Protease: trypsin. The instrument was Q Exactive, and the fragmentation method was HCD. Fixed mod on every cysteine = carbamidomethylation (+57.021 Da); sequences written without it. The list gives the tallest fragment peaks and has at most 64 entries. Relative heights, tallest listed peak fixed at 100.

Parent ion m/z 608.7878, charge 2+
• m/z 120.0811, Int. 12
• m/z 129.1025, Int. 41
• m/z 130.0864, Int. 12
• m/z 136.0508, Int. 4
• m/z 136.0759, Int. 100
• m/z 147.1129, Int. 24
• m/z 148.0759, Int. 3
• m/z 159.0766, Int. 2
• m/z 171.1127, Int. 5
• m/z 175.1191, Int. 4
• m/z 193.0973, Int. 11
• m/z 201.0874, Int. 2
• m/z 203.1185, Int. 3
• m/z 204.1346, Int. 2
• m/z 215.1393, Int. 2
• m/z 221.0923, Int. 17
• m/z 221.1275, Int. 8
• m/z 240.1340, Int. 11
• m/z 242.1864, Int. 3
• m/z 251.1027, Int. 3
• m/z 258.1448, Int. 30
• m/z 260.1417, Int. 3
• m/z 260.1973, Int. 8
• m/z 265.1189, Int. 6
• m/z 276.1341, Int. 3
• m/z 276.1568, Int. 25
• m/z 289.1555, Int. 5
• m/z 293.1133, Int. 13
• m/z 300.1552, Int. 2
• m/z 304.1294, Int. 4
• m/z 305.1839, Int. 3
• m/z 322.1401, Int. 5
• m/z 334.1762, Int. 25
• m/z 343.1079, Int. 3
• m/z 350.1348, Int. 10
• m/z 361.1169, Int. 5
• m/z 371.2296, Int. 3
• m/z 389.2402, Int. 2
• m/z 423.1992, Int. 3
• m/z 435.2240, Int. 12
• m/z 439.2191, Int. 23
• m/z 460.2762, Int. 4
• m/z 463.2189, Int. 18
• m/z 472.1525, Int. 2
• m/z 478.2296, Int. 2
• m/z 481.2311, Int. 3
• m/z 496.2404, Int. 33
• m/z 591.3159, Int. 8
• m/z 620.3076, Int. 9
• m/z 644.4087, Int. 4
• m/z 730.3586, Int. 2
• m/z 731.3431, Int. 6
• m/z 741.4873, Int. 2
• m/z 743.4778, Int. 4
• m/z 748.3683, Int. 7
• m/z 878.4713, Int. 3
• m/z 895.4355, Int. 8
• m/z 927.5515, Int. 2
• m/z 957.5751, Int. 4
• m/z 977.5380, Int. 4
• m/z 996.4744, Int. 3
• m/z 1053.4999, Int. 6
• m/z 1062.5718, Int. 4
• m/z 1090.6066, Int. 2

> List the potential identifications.
* YGTFQCAELK (prob. 99%)

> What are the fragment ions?
120.0811 (imm F); 129.1025 (y1-H2O); 130.0864 (y1-NH3); 136.0759 (imm Y); 147.1129 (y1); 159.0766 (internal GT); 193.0973 (a2); 201.0874 (internal AE); 221.0923 (b2); 242.1864 (y2-H2O); 260.1973 (y2); 276.1341 (internal FQ); 304.1294 (b3-H2O); 322.1401 (b3); 343.1079 (internal CAE-H2O); 361.1169 (internal CAE); 371.2296 (y3-H2O); 389.2402 (y3); 439.2191 (y7-H2O++); 460.2762 (y4); 620.3076 (y5); 730.3586 (y6-H2O); 731.3431 (y6-NH3); 748.3683 (y6); 895.4355 (y7); 996.4744 (y8); 1053.4999 (y9)

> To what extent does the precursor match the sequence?
The expected m/z is 608.7870, making the error +1.3 ppm.

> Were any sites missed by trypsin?
The peptide contains none.

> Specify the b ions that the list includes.
b2 and b3.

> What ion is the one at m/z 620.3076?
m/z 620.3076 represents y5, namely the last 5 residues (CAELK), charge 1+.